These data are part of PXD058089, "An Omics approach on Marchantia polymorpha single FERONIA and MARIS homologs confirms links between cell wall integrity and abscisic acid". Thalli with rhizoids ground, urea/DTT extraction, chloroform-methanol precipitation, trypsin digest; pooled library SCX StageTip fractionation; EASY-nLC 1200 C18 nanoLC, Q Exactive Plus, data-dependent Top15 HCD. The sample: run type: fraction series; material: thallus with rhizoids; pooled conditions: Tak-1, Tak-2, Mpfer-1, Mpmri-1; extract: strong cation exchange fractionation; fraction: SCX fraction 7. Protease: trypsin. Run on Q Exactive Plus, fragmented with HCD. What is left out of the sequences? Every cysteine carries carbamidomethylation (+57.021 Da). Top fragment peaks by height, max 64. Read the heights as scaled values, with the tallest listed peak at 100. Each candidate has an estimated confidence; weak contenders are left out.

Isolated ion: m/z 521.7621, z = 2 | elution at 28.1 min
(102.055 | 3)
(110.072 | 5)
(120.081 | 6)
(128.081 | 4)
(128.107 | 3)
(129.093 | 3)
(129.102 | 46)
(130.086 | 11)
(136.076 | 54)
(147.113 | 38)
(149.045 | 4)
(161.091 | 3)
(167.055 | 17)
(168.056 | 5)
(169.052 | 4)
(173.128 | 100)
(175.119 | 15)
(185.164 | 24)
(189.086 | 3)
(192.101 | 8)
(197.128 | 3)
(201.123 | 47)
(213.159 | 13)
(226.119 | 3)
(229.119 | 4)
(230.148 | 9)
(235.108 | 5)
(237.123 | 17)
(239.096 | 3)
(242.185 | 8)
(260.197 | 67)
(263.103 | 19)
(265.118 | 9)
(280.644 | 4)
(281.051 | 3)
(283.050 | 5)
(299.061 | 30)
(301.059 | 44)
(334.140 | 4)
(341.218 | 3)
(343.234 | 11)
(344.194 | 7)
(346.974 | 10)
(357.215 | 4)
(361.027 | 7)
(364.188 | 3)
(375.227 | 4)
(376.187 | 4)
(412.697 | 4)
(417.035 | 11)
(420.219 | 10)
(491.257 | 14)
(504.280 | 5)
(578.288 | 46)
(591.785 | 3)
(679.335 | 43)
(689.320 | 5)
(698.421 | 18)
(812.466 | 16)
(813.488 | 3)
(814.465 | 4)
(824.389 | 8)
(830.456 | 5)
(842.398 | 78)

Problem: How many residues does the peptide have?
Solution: Length: 10 residues.

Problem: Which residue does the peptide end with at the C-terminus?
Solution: Arginine, R.

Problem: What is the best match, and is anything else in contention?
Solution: SIYTSASSAR
Estimated probability: 99%

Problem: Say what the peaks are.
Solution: a2 (173.128), y8 (842.398), imm. Y (136.076), b2 (201.123), y6 (578.288), y7 (679.335), int YT-CO (237.123), y1 (175.119), y5 (491.257), y4 (420.219), int YT (265.118), y8-H2O (824.389), y8-H2O++ (412.697), y6-H2O++ (280.644), int TS-CO (161.091), int TS (189.086), b3 (364.188)

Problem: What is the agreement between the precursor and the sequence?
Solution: Calc. m/z 521.7618, error +0.5 ppm.